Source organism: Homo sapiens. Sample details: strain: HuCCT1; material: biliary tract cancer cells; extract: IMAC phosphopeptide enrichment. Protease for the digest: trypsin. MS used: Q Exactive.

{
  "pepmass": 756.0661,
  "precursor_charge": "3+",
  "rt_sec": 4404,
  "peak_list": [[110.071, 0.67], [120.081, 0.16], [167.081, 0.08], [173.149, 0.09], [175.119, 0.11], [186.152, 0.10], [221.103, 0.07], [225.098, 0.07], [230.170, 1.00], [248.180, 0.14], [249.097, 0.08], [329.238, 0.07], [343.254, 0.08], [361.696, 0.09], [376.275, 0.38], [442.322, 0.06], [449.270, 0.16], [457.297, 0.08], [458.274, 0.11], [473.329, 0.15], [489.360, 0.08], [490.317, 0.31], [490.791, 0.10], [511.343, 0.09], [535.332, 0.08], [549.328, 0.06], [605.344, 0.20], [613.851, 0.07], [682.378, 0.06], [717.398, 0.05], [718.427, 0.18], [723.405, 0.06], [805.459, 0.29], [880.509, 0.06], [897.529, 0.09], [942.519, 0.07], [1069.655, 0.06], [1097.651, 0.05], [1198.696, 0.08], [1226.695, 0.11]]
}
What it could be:
  [+229.1629]-LRLST[+79.9663]DTVEHSLDNK[+229.1629]: 0.50
  [+229.1629]-LRLS[+79.9663]TDTVEHSLDNK[+229.1629]: 0.45
The peaks do not settle the modification site.
Observed mass: 2265.176 Da
Assignments for the leading candidate:
m/z 110.07: imm. H
m/z 225.10: HS internal
m/z 230.17: whole tag
m/z 343.25: b_1
m/z 376.28: y_1
m/z 449.27: b_6-H3PO4++
m/z 490.32: y_2
m/z 549.33: b_8-H3PO4++
m/z 605.34: y_3
m/z 613.85: b_9-H3PO4++
m/z 682.38: b_10-H3PO4++
m/z 718.43: y_4
m/z 723.41: precursor-H3PO4+++
m/z 805.46: y_5
m/z 897.53: b_6-H3PO4
m/z 942.52: y_6
m/z 1097.65: b_8-H3PO4
m/z 1226.70: b_9-H3PO4